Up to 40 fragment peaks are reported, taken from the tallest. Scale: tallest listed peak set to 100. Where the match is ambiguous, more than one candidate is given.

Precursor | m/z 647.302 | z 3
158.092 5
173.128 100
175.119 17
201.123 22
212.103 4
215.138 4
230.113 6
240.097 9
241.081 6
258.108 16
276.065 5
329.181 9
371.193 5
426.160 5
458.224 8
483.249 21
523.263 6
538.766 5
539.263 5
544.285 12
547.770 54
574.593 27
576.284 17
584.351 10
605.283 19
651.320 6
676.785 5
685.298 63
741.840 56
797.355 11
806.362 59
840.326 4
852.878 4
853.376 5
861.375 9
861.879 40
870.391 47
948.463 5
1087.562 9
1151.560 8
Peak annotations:
* 175.12 = y1 +R
* 523.26 = y4 +GYQ
* 651.32 = y5 +Q
* 483.25 = y8 2+ +GTR
* 547.77 = y9 2+ +E
* 605.28 = y10 2+ +D
* 685.30 = y11 2+ +C[+57.0215]
* 741.84 = y12 2+ +I
* 806.36 = y13 2+ +E
* 870.39 = y14 2+ +Q
* 201.12 = b2 +SL
* 329.18 = b3 +Q
* 458.22 = b4 +E
* 158.09 = y1-NH3
* 948.46 = y8-NH3
* 538.77 = y9-H2O 2+
* 676.79 = y11-NH3 2+
* 797.36 = y13-H2O 2+
* 861.88 = y14-NH3 2+
* 173.13 = a2
* 230.11 = int QE-CO
* 240.10 = int QE-H2O
* 258.11 = int QE
* 276.07 = int C[+57.0215]D
* 371.19 = int LQE
* 539.26 = y9-H2O 2+ isotope
Interpretation: SLQEIC[+57.0215]DEGTRQGYQR - 99%
Modifications: carbamidomethylation on C6
Monoisotopic mass: 1938.8854 Da
Matched intensity: 83%
From protein: Fumarate hydratase class I (SPO1498, Q5LTB6)
Organism: Ruegeria pomeroyi
Stretches of unproven order: S1-L2, G9-R11, G13-Q15

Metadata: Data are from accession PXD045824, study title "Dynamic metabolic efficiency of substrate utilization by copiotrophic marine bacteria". Species listed for the study: Alteromonas macleodii and Ruegeria pomeroyi DSS-3. Proteins were digested with trypsin. The instrument was Orbitrap Fusion.